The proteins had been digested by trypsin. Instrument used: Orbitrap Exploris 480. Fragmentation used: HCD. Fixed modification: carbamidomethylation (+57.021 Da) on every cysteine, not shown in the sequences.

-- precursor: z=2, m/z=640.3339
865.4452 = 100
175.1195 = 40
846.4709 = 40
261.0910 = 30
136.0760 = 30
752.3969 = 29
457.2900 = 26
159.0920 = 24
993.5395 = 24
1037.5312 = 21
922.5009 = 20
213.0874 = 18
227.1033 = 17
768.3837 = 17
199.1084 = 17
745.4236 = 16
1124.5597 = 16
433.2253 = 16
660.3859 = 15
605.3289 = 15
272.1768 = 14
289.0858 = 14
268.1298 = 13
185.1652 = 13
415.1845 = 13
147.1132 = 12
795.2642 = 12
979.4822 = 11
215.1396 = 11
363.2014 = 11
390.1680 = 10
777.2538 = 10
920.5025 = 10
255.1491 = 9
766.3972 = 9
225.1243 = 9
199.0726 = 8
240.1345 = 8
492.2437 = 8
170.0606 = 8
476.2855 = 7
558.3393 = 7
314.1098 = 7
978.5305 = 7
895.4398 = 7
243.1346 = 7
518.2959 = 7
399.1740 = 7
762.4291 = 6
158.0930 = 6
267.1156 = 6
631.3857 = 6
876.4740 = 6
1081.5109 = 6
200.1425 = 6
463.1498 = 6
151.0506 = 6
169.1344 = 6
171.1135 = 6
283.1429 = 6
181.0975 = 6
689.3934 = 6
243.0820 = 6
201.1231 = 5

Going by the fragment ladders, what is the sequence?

The precursor at m/z 640.3339, charge 2+, has a neutral mass of 1278.653 Da.

Beginning at water plus a proton (19.018), read the y ions from the C-terminus:
y1 175.1195: +156.1017 = R
y3 363.2014: +188.0819 = a gap consistent with G + M, or S + T
y4 492.2437: +129.0423 = E
y5 605.3289: +113.0852 = L/I
y6 752.3969: +147.0680 = F
y8 922.5009: +170.1040 = a gap consistent with A + V, or G + L/I
y9 1037.5312: +115.0303 = D
y10 1124.5597: +87.0285 = S
Final y -> MH+: 155.10 = L/I with the terminal +42.01

Starting from a proton (1.007), the b series reads from the N-terminus:
b2 243.1346: +242.1273 = a gap consistent with E + L/I, or K + N
b4 415.1845: +172.0499 = a gap consistent with D + G

b 415.1845 plus y 922.5009 differs from the neutral mass plus two protons by 57.02 = G
b 415.1845 plus y 752.3969 differs from the neutral mass plus two protons by 113.09 = L/I

Combined: [Acetyl]-LSDGLFLE<188.0819>R. These steps give only the mass of each gap. L is written for L/I.

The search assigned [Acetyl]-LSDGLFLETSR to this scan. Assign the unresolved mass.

188.0819: TS, 188.080 by calculation
The peptide's calculated mass is 1278.646 Da.

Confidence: 90%
Peak assignments: 158.09: y1-NH3 | 175.12: y1 | 215.14: a2 | 225.12: b2-H2O | 243.13: b2 | 363.20: y3 | 415.18: b4 | 492.24: y4 | 605.33: y5 | 752.40: y6 | 922.50: y8 | 1037.53: y9 | 1124.56: y10